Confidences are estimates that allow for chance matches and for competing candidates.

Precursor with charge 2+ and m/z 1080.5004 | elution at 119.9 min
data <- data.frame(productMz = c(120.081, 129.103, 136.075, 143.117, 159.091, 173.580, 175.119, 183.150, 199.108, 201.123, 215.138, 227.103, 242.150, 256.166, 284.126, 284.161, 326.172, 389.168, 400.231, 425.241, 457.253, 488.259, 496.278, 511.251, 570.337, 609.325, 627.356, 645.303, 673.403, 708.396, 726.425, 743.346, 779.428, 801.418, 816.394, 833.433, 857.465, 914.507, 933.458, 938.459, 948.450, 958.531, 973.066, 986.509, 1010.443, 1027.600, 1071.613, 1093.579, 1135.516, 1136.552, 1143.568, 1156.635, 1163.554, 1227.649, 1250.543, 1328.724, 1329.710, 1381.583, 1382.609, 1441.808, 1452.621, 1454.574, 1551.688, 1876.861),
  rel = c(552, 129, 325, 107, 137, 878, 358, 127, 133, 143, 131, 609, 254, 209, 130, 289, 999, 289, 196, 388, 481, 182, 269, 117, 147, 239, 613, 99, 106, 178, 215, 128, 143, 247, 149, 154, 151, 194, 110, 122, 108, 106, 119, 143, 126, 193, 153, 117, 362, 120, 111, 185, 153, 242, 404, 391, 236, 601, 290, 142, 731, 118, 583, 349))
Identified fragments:
y1 +R 175.12
y3 +PQ 400.23
y4 +G 457.25
y5 +L 570.34
y6 +G 627.36
y7 +V 726.43
y8 +M 857.47
y9 +E 986.51
y10 +C[Methylthio] 1135.52
y11 +D 1250.54
y12 +M 1381.58
y13 +A 1452.62
y14 +V 1551.69
y17 +PEV 1876.86
b3 +[Acetyl]-AGI 284.16
b6 +PEV 609.33
b7 +V 708.40
b8 +A 779.43
a3 256.17
PEV internal 326.17
PEVV internal 425.24
PEVVA internal 496.28
Plausible peptides:
* [Acetyl]-AGIPEVVAMDC[Methylthio]EMVGLGPQR, 0.99
Calculated mass: 2158.9883 Da
Backbone bonds with an ion: 14 of 19
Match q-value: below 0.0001
Protein: Interferon-stimulated gene 20 kDa protein (Isg20, Q9JL16)
Organism: Mus musculus
Order taken from the database: A1-I3, P4-V6, P18-Q19

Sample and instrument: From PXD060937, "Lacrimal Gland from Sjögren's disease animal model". Sample species: Mus musculus. Experimental condition: material: lacrimal gland; strain: NOR/LtJ (NOD-derived); health: Sjögren's disease model (dry eye); time: 38 weeks of age; extract: urea lysate, S-Trap tryptic digest. The protease here was trypsin. The mass spectrometer used was Orbitrap Fusion ETD, with HCD as the fragmentation method.